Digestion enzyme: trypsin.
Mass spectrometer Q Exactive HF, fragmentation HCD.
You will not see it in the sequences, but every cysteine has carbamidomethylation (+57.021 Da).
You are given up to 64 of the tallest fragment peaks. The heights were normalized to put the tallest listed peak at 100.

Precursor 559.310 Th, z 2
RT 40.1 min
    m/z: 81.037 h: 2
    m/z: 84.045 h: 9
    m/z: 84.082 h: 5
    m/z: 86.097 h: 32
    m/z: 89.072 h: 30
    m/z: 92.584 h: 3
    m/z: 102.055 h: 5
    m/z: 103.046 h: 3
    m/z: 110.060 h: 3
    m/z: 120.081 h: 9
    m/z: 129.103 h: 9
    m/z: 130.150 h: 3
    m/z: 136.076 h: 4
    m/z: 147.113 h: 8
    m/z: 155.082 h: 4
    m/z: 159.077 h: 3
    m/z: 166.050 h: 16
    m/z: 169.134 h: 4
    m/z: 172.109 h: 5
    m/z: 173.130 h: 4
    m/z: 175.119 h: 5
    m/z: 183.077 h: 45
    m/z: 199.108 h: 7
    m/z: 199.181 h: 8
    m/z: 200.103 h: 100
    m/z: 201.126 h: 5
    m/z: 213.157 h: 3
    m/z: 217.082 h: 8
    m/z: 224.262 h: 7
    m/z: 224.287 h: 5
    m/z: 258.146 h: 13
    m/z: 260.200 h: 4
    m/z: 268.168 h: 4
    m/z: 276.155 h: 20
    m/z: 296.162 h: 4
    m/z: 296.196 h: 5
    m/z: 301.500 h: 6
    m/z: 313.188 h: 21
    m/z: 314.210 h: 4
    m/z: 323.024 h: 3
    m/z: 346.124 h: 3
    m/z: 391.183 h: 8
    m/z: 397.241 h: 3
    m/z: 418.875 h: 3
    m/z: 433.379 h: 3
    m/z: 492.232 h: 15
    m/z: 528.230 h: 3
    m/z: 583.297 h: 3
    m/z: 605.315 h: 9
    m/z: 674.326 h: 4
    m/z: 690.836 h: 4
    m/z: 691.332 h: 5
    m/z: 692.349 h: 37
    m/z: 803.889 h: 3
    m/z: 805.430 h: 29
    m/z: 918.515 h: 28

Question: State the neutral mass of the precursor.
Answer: 1116.605 Da = 2 × (m/z − 1.00728).

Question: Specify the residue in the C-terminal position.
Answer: Lysine, i.e. K.

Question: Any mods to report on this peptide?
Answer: No modifications to list.

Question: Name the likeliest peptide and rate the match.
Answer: AQLLSLTDEK
P(correct): 99%

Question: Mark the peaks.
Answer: imm E-H2O at 84.045, imm K-NH3 at 84.082, imm L/I at 86.097, imm E at 102.055, y1-H2O at 129.103, y1 at 147.113, a2 at 172.109, internal LS-CO at 173.130, b2-NH3 at 183.077, b2 at 200.103, internal LS at 201.126, internal TD at 217.082, y2-H2O at 258.146, y2 at 276.155, b3-NH3 at 296.162, internal LLS-H2O at 296.196, b3 at 313.188, internal LLS at 314.210, internal TDE at 346.124, y3 at 391.183, y4 at 492.232, y5 at 605.315, y6 at 692.349, y7 at 805.430, y8 at 918.515

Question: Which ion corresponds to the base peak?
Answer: The ion b2 gives the peak at m/z 200.103; it corresponds to the first 2 residues (AQ), charge 1+.

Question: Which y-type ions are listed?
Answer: y1, y2, y3, y4, y5, y6, y7 and y8.